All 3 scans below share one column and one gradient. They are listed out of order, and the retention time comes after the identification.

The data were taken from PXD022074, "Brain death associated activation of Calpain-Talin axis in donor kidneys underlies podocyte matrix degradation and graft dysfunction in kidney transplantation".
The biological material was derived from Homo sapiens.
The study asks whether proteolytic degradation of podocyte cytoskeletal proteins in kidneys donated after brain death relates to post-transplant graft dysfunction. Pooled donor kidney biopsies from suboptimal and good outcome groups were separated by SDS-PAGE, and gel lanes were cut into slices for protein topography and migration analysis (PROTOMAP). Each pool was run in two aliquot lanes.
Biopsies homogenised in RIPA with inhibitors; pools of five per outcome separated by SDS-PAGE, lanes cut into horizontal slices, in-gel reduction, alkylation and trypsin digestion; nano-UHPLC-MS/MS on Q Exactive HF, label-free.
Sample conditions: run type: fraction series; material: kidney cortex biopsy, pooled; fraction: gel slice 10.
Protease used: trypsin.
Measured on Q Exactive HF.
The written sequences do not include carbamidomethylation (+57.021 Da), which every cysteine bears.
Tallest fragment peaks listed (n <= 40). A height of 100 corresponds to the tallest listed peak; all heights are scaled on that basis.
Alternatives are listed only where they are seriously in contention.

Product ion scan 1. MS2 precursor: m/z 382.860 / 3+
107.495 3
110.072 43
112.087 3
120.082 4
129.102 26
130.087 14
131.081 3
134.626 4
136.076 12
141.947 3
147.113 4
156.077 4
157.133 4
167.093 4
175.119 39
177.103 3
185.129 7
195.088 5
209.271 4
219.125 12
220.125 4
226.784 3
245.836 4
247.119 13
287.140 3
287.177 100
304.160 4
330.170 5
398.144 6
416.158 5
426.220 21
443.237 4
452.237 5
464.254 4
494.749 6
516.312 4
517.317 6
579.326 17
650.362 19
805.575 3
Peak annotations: 175.119 is y1, 304.160 is y2, 287.177 is y4²⁺, 426.220 is y6²⁺, 494.749 is y7²⁺, 330.170 is y7³⁺, 443.237 is y3-NH3, 131.081 is a2, 167.093 is internal GH-CO, 195.088 is internal GH, 416.158 is internal HYD, 110.072 is immonium H, 112.087 is immonium R-NH3, 136.076 is immonium Y
Putative peptide: TGHYDLRER, strong, 95%
tR = 23.6 min

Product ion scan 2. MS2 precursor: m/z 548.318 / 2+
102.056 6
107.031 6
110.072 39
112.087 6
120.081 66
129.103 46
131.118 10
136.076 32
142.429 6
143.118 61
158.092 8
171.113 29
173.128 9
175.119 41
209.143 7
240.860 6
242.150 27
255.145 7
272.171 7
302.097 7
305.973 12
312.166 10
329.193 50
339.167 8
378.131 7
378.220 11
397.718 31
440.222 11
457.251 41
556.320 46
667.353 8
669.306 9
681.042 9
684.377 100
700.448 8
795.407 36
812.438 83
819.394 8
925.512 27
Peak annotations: 175.119 is y1, 272.171 is y2, 329.193 is y3, 457.251 is y4, 556.320 is y5, 684.377 is y6, 812.438 is y7, 925.512 is y8, 171.113 is b2, 158.092 is y1-NH3, 255.145 is y2-NH3, 312.166 is y3-NH3, 440.222 is y4-NH3, 667.353 is y6-NH3, 795.407 is y7-NH3, 143.118 is a2, 242.150 is internal LQ, 112.087 is immonium R-NH3
Putative peptide: GLLQQVQGPR, very strong, 99%
tR = 40.6 min

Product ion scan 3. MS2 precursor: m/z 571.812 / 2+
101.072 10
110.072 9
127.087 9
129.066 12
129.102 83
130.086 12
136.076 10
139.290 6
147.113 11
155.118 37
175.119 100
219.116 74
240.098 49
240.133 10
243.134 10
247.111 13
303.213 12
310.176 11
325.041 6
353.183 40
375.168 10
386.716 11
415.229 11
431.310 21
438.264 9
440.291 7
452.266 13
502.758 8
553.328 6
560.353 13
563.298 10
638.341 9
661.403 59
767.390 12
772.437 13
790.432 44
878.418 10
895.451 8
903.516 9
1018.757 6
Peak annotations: 175.119 is y1, 303.213 is y2, 431.310 is y3, 560.353 is y4, 661.403 is y5, 790.432 is y6, 903.516 is y7, 452.266 is y7²⁺, 240.098 is b2, 353.183 is b3, 772.437 is y6-H2O, 386.716 is y6-H2O²⁺, 563.298 is p-NH3²⁺, 243.134 is internal LE, 101.072 is immonium Q
Putative peptide: (pyro)-QQLETEKKR, very strong, 99%
tR = 21.6 min